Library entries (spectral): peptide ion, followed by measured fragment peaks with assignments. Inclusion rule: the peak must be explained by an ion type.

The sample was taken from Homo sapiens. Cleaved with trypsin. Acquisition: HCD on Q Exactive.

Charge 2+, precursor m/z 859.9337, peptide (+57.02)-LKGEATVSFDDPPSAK
282.144	2	PPS internal
299.207	9	b2+
305.181	2	y3+
353.181	2	PPSA internal
356.230	2	b3+
386.204	1	KGEA internal
402.235	9	y4+
481.278	7	y5-H2O+
485.272	2	b4+
499.287	100	y5+
556.306	2	b5+
614.311	4	y6+
657.352	2	b6+
738.411	3	b7-H2O+
756.422	4	b7+
774.883	3	y15++
876.410	3	y8+
963.442	7	y9+
1062.510	3	y10+
1105.559	2	b10+
1163.547	4	y11+
1164.560	4	y11+ isotope
1202.563	2	b11-H2O+
1220.576	12	b11+
1234.595	2	y12+
1420.660	13	y14+
Conf.: 85%

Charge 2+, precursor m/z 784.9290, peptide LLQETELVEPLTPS
203.102	100	y2+
211.143	6	PL internal
242.150	3	LQ internal
258.108	5	QE internal
294.181	7	PLT-H2O internal
304.151	17	y3+
312.192	17	PLT internal
326.171	3	VEP internal
344.181	3	TEL internal
355.235	4	b3+
359.155	3	QET internal
371.191	4	LQE internal
441.234	3	EPLT internal
484.276	4	b4+
496.276	6	y5-H2O+
514.291	8	y5+
625.319	3	y6-H2O+
643.337	3	y6+
696.355	6	b6-H2O+
697.341	3	b6-NH3+
714.365	13	b6+
827.450	10	b7+
908.500	4	b8-H2O+
926.510	5	b8+
1037.545	5	b9-H2O+
1055.556	3	b9+
Conf.: 99%